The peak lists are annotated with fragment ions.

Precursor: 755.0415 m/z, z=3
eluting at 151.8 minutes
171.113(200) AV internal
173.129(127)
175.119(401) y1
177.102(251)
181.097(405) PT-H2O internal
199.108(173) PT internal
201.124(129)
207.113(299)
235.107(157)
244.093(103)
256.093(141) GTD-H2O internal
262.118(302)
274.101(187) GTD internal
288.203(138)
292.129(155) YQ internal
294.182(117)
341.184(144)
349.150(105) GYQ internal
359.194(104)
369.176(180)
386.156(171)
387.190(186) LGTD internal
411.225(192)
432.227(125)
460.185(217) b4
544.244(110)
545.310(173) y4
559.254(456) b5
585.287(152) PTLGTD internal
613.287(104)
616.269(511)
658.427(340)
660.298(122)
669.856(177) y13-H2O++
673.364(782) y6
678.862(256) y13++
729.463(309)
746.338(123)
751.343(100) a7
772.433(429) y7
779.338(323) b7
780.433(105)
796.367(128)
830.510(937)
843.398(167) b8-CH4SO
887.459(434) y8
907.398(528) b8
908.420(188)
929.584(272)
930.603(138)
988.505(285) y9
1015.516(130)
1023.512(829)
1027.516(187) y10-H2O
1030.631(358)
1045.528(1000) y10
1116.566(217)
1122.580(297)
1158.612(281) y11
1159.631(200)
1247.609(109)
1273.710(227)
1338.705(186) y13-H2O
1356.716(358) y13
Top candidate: (+57.02)-M(+15.99)PSAVGYQPTLGTDVGALQER
Chance of being right: 0.55
Neutral mass: 2262.103 Da

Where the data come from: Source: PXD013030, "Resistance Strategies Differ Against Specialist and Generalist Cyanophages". Recorded for this sample: organism: Synechococcus; treatment: cyanophage infection. The digestion used trypsin. Instrument: Q Exactive, HCD.